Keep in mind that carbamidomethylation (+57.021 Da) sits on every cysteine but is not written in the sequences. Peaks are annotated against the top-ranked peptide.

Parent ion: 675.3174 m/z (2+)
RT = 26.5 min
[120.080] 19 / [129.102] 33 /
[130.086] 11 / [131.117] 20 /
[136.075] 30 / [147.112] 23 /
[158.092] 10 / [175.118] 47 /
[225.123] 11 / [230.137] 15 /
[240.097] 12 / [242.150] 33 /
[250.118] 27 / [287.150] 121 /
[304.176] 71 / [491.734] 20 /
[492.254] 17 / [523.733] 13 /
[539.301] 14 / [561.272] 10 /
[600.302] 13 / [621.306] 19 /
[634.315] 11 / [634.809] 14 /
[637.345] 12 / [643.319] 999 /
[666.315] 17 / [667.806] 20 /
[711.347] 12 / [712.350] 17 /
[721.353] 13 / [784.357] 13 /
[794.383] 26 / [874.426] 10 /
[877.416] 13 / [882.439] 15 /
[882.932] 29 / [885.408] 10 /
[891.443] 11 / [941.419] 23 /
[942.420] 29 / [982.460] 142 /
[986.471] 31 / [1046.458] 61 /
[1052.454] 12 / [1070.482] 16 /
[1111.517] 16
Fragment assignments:
120.080	Imm-F
136.075	Imm-Y
158.092	y1-17
175.118	y1
287.150	b2-17
304.176	b2
491.734	y8-64^2+
492.254	y4-64
523.733	y8^2+
643.319	prec-64^2+
666.315	prec-18^2+
784.357	y6-64
794.383	b6
877.416	b7-64
885.408	y7-64
941.419	b7
982.460	y8-64
1046.458	y8
1111.517	b9-64
Plausible peptides:
  FRPTYEM[Oxidation]YAR (confidence 70%)
Neutral mass: 1348.620 Da

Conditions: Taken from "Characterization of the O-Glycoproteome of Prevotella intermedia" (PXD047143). The sample is from Prevotella intermedia ATCC 25611 = DSM 20706. Recorded for this sample: strain: ATCC 25611. Protease used: trypsin. Tandem mass spectra were obtained on Orbitrap Fusion Lumos.